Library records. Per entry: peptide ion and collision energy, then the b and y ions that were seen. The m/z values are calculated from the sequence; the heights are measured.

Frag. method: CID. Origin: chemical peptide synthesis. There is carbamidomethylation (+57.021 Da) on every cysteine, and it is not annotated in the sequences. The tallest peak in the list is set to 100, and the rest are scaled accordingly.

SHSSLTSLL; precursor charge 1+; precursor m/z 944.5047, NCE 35
#1 (312.130;2) <b3>
#2 (332.218;1) <y3>
#3 (399.162;2) <b4>
#4 (433.266;1) <y4>
#5 (512.246;12) <b5>
#6 (546.350;1) <y5>
#7 (613.294;14) <b6>
#8 (633.382;1) <y6>
#9 (700.326;17) <b7>
#10 (720.414;2) <y7>
#11 (813.410;100) <b8>
#12 (857.473;1) <y8>

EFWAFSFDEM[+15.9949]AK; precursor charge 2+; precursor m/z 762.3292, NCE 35
#1 (218.150;1) <y2>
#2 (277.118;2) <b2>
#3 (365.185;3) <y3>
#4 (378.665;1) <y6^2>
#5 (422.181;1) <y7^2>
#6 (463.198;11) <b3>
#7 (494.228;8) <y4>
#8 (531.234;1) <y9^2>
#9 (534.235;18) <b4>
#10 (609.255;22) <y5>
#11 (624.274;25) <y10^2>
#12 (681.303;23) <b5>
#13 (697.808;3) <y11^2>
#14 (756.323;7) <y6>
#15 (768.335;1) <b6>
#16 (843.355;100) <y7>
#17 (915.404;3) <b7>
#18 (990.424;70) <y8>
#19 (1030.431;4) <b8>
#20 (1061.461;35) <y9>
#21 (1159.473;3) <b9>
#22 (1247.540;13) <y10>
#23 (1306.509;2) <b10>
#24 (1377.546;4) <b11>

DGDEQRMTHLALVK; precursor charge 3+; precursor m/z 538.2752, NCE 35
#1 (173.056;4) <b2>
#2 (180.136;1) <y3^2>
#3 (246.181;3) <y2>
#4 (272.197;2) <y5^2>
#5 (288.083;5) <b3>
#6 (340.726;11) <y6^2>
#7 (351.146;2) <b6^2>
#8 (359.265;6) <y3>
#9 (391.250;7) <y7^2>
#10 (416.666;3) <b7^2>
#11 (417.125;5) <b4>
#12 (430.302;11) <y4>
#13 (456.770;2) <y8^2>
#14 (467.190;15) <b8^2>
#15 (543.386;12) <y5>
#16 (545.184;2) <b5>
#17 (592.262;15) <b10^2>
#18 (598.850;26) <y10^2>
#19 (627.780;37) <b11^2>
#20 (663.372;24) <y11^2>
#21 (680.445;12) <y6>
#22 (684.322;100) <b12^2>
#23 (701.285;6) <b6>
#24 (720.885;32) <y12^2>
#25 (733.856;51) <b13^2>
#26 (749.396;9) <y13^2>
#27 (781.493;4) <y7>
#28 (832.325;4) <b7>
#29 (912.534;1) <y8>
#30 (933.373;6) <b8>
#31 (1070.432;1) <b9>
#32 (1367.637;1) <b12>

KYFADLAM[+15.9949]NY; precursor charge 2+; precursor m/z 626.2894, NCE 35
#1 (182.081;3) <y1>
#2 (292.166;7) <b2>
#3 (296.124;38) <y2>
#4 (313.153;1) <b5^2>
#5 (405.213;2) <b7^2>
#6 (439.234;24) <b3>
#7 (443.159;52) <y3>
#8 (478.731;12) <b8^2>
#9 (510.271;40) <b4>
#10 (514.197;59) <y4>
#11 (535.752;35) <b9^2>
#12 (625.298;1) <b5>
#13 (738.382;96) <b6>
#14 (742.308;27) <y6>
#15 (809.419;74) <b7>
#16 (813.345;24) <y7>
#17 (956.455;100) <b8>
#18 (960.413;15) <y8>
#19 (1070.498;29) <b9>
#20 (1123.476;1) <y9>

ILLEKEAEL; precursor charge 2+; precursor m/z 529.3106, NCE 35
#1 (227.175;31) <b2>
#2 (261.145;2) <y2>
#3 (295.163;2) <y5^2>
#4 (299.202;1) <b5^2>
#5 (332.182;1) <y3>
#6 (340.259;6) <b3>
#7 (399.242;1) <b7^2>
#8 (416.227;16) <y7^2>
#9 (461.224;1) <y4>
#10 (463.763;16) <b8^2>
#11 (469.302;7) <b4>
#12 (472.769;3) <y8^2>
#13 (589.319;9) <y5>
#14 (597.397;2) <b5>
#15 (718.362;18) <y6>
#16 (726.440;2) <b6>
#17 (797.477;9) <b7>
#18 (831.446;100) <y7>
#19 (926.519;23) <b8>
#20 (944.530;4) <y8>

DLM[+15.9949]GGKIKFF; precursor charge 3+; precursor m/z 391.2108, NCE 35
#1 (166.086;7) <y1>
#2 (221.128;1) <y3^2>
#3 (229.118;6) <b2>
#4 (277.670;1) <y4^2>
#5 (309.649;1) <b6^2>
#6 (313.155;1) <y2>
#7 (341.718;1) <y5^2>
#8 (366.191;4) <b7^2>
#9 (370.229;10) <y6^2>
#10 (398.739;15) <y7^2>
#11 (430.239;1) <b8^2>
#12 (433.175;1) <b4>
#13 (441.250;2) <y3>
#14 (472.257;100) <y8^2>
#15 (490.197;1) <b5>
#16 (503.773;2) <b9^2>
#17 (528.799;3) <y9^2>
#18 (554.334;1) <y4>
#19 (618.292;1) <b6>
#20 (682.429;1) <y5>
#21 (731.376;1) <b7>
#22 (739.450;1) <y6>
#23 (796.472;1) <y7>
#24 (859.471;1) <b8>

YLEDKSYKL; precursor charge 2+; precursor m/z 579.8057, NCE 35
#1 (260.197;9) <y2>
#2 (277.155;42) <b2>
#3 (377.211;1) <y6^2>
#4 (406.197;9) <b3>
#5 (423.260;4) <y3>
#6 (441.732;12) <y7^2>
#7 (498.274;23) <y8^2>
#8 (510.292;13) <y4>
#9 (514.258;38) <b8^2>
#10 (521.224;19) <b4>
#11 (638.387;22) <y5>
#12 (649.319;3) <b5>
#13 (736.351;7) <b6>
#14 (753.414;23) <y6>
#15 (882.457;100) <y7>
#16 (899.415;20) <b7>
#17 (995.541;7) <y8>
#18 (1027.510;7) <b8>

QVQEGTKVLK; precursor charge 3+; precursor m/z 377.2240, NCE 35
#1 (147.113;15) <y1>
#2 (180.136;1) <y3^2>
#3 (228.134;7) <b2>
#4 (244.184;4) <y4^2>
#5 (260.197;5) <y2>
#6 (294.708;4) <y5^2>
#7 (323.218;76) <y6^2>
#8 (356.193;14) <b3>
#9 (359.265;46) <y3>
#10 (386.203;10) <b7^2>
#11 (387.740;100) <y7^2>
#12 (435.738;9) <b8^2>
#13 (451.769;58) <y8^2>
#14 (485.235;5) <b4>
#15 (487.360;3) <y4>
#16 (492.280;19) <b9^2>
#17 (501.303;28) <y9^2>
#18 (542.257;2) <b5>
#19 (588.408;1) <y5>
#20 (643.305;1) <b6>
#21 (645.429;1) <y6>
#22 (771.400;1) <b7>
#23 (774.472;1) <y7>
#24 (870.468;1) <b8>

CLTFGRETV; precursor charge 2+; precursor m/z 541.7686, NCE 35
#1 (219.134;7) <y2>
#2 (274.122;41) <b2>
#3 (281.153;1) <y5^2>
#4 (348.177;1) <y3>
#5 (354.687;1) <y6^2>
#6 (368.184;2) <b6^2>
#7 (375.170;31) <b3>
#8 (405.211;2) <y7^2>
#9 (432.705;5) <b7^2>
#10 (461.753;2) <y8^2>
#11 (483.229;54) <b8^2>
#12 (504.278;18) <y4>
#13 (522.238;5) <b4>
#14 (561.299;38) <y5>
#15 (579.260;1) <b5>
#16 (708.367;44) <y6>
#17 (735.361;5) <b6>
#18 (809.415;100) <y7>
#19 (864.403;10) <b7>
#20 (922.499;1) <y8>
#21 (965.451;5) <b8>

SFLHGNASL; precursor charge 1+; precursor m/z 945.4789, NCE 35
#1 (290.171;1) <y3>
#2 (348.192;1) <b3>
#3 (404.214;1) <y4>
#4 (461.235;2) <y5>
#5 (485.251;31) <b4>
#6 (542.272;16) <b5>
#7 (598.294;53) <y6>
#8 (656.315;36) <b6>
#9 (711.378;26) <y7>
#10 (727.352;100) <b7>
#11 (814.384;46) <b8>
#12 (858.447;3) <y8>

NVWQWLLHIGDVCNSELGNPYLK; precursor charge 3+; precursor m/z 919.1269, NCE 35
#1 (260.197;1) <y2>
#2 (346.192;1) <y6^2>
#3 (400.198;7) <b3>
#4 (423.260;4) <y3>
#5 (467.256;1) <y8^2>
#6 (520.313;50) <y4>
#7 (528.257;5) <b4>
#8 (539.285;4) <b8^2>
#9 (567.793;1) <y10^2>
#10 (595.827;2) <b9^2>
#11 (624.338;3) <b10^2>
#12 (634.356;17) <y5>
#13 (647.808;19) <y11^2>
#14 (681.851;23) <b11^2>
#15 (691.377;69) <y6>
#16 (697.343;8) <y12^2>
#17 (714.336;8) <b5>
#18 (731.385;28) <b12^2>
#19 (754.856;7) <y13^2>
#20 (783.367;13) <y14^2>
#21 (804.461;48) <y7>
#22 (811.401;19) <b13^2>
#23 (827.420;8) <b6>
#24 (839.909;9) <y15^2>
#25 (868.422;14) <b14^2>
#26 (908.438;12) <y16^2>
#27 (911.938;1) <b15^2>
#28 (933.504;19) <y8>
#29 (940.504;9) <b7>
#30 (964.980;11) <y17^2>
#31 (976.460;39) <b16^2>
#32 (1020.536;21) <y9>
#33 (1021.522;27) <y18^2>
#34 (1033.002;69) <b17^2>
#35 (1061.512;25) <b18^2>
#36 (1077.563;10) <b8>
#37 (1114.562;38) <y19^2>
#38 (1118.534;100) <b19^2>
#39 (1134.579;21) <y10>
#40 (1167.060;2) <b20^2>
#41 (1178.591;23) <y20^2>
#42 (1190.647;19) <b9>
#43 (1247.668;12) <b10>
#44 (1248.592;26) <b21^2>
#45 (1271.631;73) <y21^2>
#46 (1294.610;31) <y11>
#47 (1305.134;58) <b22^2>
#48 (1321.165;1) <y22^2>
#49 (1362.695;12) <b11>
#50 (1393.678;3) <y12>
#51 (1461.764;29) <b12>
#52 (1508.705;2) <y13>
#53 (1565.726;3) <y14>
#54 (1621.794;3) <b13>
#55 (1678.811;1) <y15>
#56 (1735.837;1) <b14>
#57 (1822.869;1) <b15>
#58 (1951.912;1) <b16>